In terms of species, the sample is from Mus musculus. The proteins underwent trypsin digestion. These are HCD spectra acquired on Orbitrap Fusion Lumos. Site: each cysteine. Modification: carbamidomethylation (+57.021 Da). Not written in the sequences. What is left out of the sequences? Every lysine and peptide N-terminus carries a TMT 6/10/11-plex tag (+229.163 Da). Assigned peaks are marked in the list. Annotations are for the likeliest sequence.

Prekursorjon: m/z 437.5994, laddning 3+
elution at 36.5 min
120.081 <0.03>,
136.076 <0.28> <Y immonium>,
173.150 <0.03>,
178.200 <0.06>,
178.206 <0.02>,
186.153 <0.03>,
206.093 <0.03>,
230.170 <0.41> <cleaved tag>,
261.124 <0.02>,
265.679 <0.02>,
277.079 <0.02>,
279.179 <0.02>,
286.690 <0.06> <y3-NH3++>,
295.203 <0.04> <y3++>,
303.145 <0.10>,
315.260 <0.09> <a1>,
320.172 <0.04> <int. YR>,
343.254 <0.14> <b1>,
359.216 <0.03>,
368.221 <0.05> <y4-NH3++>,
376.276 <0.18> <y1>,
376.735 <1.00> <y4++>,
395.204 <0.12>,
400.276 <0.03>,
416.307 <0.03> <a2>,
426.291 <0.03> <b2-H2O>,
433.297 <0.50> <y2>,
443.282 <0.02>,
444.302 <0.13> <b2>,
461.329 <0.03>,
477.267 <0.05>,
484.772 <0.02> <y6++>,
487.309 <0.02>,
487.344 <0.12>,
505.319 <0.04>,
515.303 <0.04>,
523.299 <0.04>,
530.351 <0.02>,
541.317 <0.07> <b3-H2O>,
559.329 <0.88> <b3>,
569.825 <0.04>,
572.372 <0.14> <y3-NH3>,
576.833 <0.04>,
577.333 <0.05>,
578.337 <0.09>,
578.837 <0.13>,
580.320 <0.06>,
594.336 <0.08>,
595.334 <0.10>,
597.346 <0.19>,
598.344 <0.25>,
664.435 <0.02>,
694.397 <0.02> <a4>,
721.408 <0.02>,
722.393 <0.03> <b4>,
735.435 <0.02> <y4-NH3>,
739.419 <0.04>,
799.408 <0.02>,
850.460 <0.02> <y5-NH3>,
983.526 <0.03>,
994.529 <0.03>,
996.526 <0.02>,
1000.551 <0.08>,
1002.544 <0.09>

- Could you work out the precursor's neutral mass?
  Mass (neutral) 1309.776 Da, computed as (m/z − 1.00728) × 3.

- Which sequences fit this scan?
  LTDYRGK
Certainty: 0.99

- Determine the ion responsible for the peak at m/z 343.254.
  Ion: b1. m/z: 343.254. Corresponds to the first residue (L), charge 1+.